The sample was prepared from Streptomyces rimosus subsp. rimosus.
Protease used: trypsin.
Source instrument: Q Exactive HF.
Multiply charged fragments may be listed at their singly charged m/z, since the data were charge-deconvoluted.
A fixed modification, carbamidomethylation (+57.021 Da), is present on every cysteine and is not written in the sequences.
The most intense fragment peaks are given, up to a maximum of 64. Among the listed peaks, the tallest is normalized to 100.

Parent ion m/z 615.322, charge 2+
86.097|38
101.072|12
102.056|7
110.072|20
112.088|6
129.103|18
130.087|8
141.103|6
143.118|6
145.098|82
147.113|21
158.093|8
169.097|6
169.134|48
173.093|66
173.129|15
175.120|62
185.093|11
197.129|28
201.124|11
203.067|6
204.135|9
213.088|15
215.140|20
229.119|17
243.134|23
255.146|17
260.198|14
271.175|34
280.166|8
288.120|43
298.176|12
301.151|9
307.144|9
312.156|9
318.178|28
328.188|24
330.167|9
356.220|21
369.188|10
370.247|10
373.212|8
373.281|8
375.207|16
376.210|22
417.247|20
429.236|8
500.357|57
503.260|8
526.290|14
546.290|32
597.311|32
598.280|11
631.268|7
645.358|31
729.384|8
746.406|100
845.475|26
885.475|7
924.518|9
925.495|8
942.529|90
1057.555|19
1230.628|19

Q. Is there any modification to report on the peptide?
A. Nope.

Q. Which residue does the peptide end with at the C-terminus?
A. K (lysine).

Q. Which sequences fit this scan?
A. TADPVTVEVNGK
Confidence: 0.99

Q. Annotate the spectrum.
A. imm(E) at 102.06 | y1-H2O at 129.10 | y1-NH3 at 130.09 | a2 at 145.10 | y1 at 147.11 | int. PV-CO at 169.13 | b2 at 173.09 | int. VT-CO at 173.13 | int. DP-CO at 185.09 | int. PV at 197.13 | int. VT at 201.12 | y2 at 204.14 | int. DP at 213.09 | int. VE at 229.12 | int. PVT-H2O at 280.17 | b3 at 288.12 | int. PVT at 298.18 | y3-NH3 at 301.15 | int. DPV at 312.16 | y3 at 318.18 | int. VEV at 328.19 | int. TVE at 330.17 | y4 at 417.25 | int. VTVE at 429.24 | int. PVTVE at 526.29 | y5 at 546.29 | y6 at 645.36 | y7-NH3 at 729.38 | y7 at 746.41 | y8 at 845.48 | y9-H2O at 924.52 | y9-NH3 at 925.50 | y9 at 942.53 | y10 at 1057.56

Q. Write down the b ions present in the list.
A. b2 and b3.

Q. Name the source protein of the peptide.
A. Lipid kinase BmrU (bmrU, A0ABY3YV39), residues 394 to 405.